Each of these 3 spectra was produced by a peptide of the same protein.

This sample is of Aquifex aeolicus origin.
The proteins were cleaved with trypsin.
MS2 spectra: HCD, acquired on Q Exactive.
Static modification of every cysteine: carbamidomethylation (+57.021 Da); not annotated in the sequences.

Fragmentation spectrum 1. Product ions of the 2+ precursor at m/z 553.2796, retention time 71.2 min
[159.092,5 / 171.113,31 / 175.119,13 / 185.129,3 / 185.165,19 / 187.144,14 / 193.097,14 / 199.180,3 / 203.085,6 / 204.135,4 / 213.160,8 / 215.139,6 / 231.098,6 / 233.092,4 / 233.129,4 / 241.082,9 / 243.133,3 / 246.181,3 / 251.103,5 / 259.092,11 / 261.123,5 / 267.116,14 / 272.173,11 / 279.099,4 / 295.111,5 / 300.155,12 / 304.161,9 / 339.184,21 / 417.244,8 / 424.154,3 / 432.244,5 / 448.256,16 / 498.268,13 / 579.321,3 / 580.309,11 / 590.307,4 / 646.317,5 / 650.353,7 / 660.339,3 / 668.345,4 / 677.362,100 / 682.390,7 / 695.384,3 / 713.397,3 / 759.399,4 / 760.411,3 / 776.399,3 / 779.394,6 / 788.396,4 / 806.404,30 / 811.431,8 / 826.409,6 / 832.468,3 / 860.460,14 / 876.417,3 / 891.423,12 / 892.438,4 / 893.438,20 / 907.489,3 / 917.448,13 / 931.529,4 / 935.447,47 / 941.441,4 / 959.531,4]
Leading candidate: GIEEPYLER
Confidence: confident, 99%
Alternative assignments: none
Assignments:
- 175.119: y1
- 304.161: y2
- 417.244: y3
- 580.309: y4
- 677.362: y5
- 339.184: y5++
- 806.404: y6
- 935.447: y7
- 171.113: b2
- 300.155: b3
- 660.339: y5-NH3
- 788.396: y6-H2O
- 215.139: int IE-CO
- 231.098: int EE-CO
- 233.129: int PY-CO
- 241.082: int EE-H2O
- 243.133: int IE
- 259.092: int EE
- 261.123: int PY

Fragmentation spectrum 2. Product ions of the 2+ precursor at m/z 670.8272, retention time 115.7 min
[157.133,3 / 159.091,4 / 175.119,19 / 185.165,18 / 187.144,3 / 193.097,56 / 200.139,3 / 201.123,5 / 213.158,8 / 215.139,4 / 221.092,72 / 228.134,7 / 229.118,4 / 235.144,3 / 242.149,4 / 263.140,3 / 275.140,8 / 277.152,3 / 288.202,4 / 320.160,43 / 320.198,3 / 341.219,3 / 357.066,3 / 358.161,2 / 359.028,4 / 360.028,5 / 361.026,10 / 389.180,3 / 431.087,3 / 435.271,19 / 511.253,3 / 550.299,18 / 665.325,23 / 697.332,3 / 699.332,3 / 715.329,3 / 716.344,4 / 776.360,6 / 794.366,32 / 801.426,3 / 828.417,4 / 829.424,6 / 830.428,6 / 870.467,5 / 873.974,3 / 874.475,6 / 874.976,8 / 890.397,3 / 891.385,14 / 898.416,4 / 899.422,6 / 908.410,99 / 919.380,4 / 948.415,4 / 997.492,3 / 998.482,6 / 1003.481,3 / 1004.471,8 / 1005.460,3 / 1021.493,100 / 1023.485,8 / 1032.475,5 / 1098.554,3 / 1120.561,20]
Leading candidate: GYVLNEDDFIR
Confidence: confident, 99%
Alternative assignments: none
Assignments:
- 175.119: y1
- 288.202: y2
- 435.271: y3
- 550.299: y4
- 665.325: y5
- 794.366: y6
- 908.410: y7
- 1021.493: y8
- 511.253: y8++
- 1120.561: y9
- 221.092: b2
- 320.160: b3
- 776.360: y6-H2O
- 890.397: y7-H2O
- 891.385: y7-NH3
- 1003.481: y8-H2O
- 1004.471: y8-NH3
- 193.097: a2
- 185.165: int VL-CO
- 200.139: int LN-CO
- 213.158: int VL
- 228.134: int LN
- 235.144: int YV-CO
- 263.140: int YV

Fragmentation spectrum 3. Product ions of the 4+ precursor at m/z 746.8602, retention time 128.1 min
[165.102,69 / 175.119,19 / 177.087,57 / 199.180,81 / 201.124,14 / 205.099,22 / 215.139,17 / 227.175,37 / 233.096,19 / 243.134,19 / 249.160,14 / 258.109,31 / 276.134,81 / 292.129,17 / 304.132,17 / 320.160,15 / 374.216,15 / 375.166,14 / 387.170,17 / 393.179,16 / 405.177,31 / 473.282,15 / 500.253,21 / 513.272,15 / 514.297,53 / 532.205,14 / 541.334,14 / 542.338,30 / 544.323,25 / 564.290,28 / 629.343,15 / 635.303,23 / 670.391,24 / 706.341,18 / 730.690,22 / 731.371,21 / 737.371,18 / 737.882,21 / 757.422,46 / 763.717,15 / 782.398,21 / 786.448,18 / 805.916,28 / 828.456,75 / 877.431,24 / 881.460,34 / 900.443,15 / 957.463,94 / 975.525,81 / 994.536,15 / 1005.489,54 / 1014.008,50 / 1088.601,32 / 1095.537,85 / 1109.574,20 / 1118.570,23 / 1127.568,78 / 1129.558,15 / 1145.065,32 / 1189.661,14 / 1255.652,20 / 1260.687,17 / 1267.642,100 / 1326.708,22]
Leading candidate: FQEAGYVYIGMDHFAKPEDELAVAQR
Confidence: confident, 99%
Alternative assignments: none
Assignments:
- 175.119: y1
- 374.216: y3
- 473.282: y4
- 544.323: y5
- 786.448: y7
- 1127.568: y10
- 564.290: y10++
- 1255.652: y11
- 1326.708: y12
- 805.916: y14++
- 957.463: y17++
- 1014.008: y18++
- 1095.537: y19++
- 730.690: y19+++
- 1145.065: y20++
- 763.717: y20+++
- 276.134: b2
- 405.177: b3
- 1109.574: y10-H2O
- 1005.489: y18-NH3++
- 387.170: b3-H2O
- 258.109: int EAG
- 292.129: int AGY
- 320.160: int GYV

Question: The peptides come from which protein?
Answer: Oxygen-independent coproporphyrinogen III oxidase (hemN, O67886).

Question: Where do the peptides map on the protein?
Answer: GIEEPYLER (79-87), FQEAGYVYIGMDHFAKPEDELAVAQR (277-302), GYVLNEDDFIR (360-370).

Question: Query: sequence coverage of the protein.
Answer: Of 456 residues, they cover 46 (10%).